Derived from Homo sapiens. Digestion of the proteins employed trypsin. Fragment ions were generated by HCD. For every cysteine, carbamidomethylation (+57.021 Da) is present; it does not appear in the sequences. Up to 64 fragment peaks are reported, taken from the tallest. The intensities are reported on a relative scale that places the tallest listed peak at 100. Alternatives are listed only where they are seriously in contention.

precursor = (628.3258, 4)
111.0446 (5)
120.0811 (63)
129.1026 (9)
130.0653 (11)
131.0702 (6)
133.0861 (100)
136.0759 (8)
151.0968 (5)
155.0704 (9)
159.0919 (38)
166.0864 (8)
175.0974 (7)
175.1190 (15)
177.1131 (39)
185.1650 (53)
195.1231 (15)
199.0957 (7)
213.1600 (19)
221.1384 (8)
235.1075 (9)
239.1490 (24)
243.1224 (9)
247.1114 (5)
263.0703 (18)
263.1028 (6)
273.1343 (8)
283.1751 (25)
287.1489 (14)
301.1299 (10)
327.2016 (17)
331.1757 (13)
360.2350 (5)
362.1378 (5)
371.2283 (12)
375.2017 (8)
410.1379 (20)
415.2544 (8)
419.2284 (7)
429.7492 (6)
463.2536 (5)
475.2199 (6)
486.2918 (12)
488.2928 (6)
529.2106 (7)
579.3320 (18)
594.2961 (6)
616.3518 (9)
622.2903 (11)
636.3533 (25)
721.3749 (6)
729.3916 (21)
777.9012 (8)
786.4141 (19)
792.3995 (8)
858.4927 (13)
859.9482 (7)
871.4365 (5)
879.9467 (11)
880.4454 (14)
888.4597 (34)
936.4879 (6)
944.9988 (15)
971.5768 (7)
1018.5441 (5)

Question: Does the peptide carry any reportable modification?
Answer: Yes. Modification(s): oxidation on M3.

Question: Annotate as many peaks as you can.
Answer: 175.1190: y1 +R | 360.2350: y3 +GK | 488.2928: y4 +Q | 616.3518: y5 +Q | 858.4927: y7 +NK | 429.7492: y7 2+ | 971.5768: y8 +I | 486.2918: y8 2+ | 579.3320: y9 2+ +W | 636.3533: y10 2+ +N | 729.3916: y11 2+ +W | 786.4141: y12 2+ +N | 859.9482: y13 2+ +F | 888.4597: y14 2+ +G | 944.9988: y15 2+ +L | 1018.5441: y16 2+ +F | 213.1600: b2 +IV | 475.2199: b4 +M[+15.9949]D | 622.2903: b5 +F | 792.3995: b7 +LG | 777.9012: y12-NH3 2+ | 879.9467: y14-NH3 2+ | 936.4879: y15-NH3 2+ | 185.1650: a2 | 594.2961: a5 | 235.1075: int. DF-CO | 247.1114: int. VM[+15.9949] | 263.0703: int. M[+15.9949]D | 263.1028: int. DF | 273.1343: int. NW-CO | 301.1299: int. NW | 362.1378: int. VM[+15.9949]D | 410.1379: int. M[+15.9949]DF | 120.0811: F immonium | 159.0919: W immonium | 880.4454: y14-NH3 2+ iso1

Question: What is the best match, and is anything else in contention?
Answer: IVM[+15.9949]DFLGFNWNWINKQQGKR
ID confidence: 0.99
Competing matches: nothing close

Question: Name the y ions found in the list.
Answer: y1, y3, y4, y5, y7, y8, y9, y10, y11, y12, y13, y14, y15 and y16.

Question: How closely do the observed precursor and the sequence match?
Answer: Computed m/z 628.3245, giving +2.1 ppm error.

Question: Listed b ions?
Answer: b2, b4, b5 and b7.